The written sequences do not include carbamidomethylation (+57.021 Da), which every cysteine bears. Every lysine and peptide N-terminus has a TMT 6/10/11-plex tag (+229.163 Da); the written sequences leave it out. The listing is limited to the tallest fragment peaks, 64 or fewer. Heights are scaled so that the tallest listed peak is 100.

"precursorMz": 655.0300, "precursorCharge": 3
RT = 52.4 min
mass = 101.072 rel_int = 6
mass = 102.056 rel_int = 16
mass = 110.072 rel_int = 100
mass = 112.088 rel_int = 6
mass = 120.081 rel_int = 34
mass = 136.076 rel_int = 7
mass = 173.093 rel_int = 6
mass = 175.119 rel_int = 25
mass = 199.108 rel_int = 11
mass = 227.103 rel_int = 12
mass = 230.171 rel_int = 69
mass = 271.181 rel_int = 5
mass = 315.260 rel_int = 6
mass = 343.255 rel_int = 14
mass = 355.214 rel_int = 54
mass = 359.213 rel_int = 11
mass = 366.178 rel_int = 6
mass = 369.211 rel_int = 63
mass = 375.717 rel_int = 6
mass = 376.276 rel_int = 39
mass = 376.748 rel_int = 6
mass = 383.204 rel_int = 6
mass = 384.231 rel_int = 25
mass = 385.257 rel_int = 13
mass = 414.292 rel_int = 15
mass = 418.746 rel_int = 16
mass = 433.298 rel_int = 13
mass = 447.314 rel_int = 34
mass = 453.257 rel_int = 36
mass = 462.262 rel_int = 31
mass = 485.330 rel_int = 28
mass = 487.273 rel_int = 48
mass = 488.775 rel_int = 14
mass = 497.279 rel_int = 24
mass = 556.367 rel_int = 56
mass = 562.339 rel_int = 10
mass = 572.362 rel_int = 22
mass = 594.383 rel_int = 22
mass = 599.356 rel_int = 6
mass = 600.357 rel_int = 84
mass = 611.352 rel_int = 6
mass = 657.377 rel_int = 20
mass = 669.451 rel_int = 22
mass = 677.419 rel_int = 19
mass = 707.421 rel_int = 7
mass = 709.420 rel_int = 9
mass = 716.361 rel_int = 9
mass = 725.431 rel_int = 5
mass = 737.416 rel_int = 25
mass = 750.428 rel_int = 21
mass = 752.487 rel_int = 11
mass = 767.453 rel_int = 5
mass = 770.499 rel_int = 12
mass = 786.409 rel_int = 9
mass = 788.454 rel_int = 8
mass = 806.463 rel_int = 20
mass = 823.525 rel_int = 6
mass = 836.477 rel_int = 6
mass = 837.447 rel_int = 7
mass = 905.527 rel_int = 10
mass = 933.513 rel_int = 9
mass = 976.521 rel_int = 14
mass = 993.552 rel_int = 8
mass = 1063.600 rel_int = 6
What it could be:
#1 EQLHVSAVEM(+15.99)FAK [99%]
Precursor error: +1.6 ppm
Matched intensity: 58%
Bond coverage: 9 of 12
Protein: Tetratricopeptide repeat protein 38 (Ttc38, A3KMP2)
Taxon: Mus musculus
Assignments: 101.072: Q immonium, 102.056: E immonium, 110.072: H immonium, 120.081: F immonium, 230.171: intact tag, 359.213: b1, 369.211: b4++, 376.276: y1, 418.746: b5++, 447.314: y2, 453.257: b6-H2O++, 462.262: b6++, 487.273: b2, 488.775: b7-H2O++, 572.362: a3, 594.383: y3, 600.357: b3, 677.419: y4-CH4SO, 709.420: a4, 737.416: b4, 806.463: y5-CH4SO, 836.477: b5, 905.527: y6-CH4SO, 1063.600: y8-CH4SO
Further peaks fit a co-eluting peptide: LAAALTAEPEPERPLR (3+), giving 175.119: y1, 385.257: y3, 414.292: b2, 485.330: b3, 556.367: b4, 669.451: b5, 767.453: y6, 770.499: b6, 993.552: y8

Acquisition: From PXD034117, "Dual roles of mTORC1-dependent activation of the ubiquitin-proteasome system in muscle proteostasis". The origin of the sample is Mus musculus. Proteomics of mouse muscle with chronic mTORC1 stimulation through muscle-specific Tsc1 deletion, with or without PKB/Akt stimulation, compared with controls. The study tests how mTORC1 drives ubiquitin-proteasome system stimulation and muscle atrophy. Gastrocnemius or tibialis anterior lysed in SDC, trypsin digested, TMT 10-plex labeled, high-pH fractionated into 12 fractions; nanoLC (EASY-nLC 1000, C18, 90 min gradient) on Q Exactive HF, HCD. Digestion of the proteins employed trypsin. What were the spectra measured on? Q Exactive HF.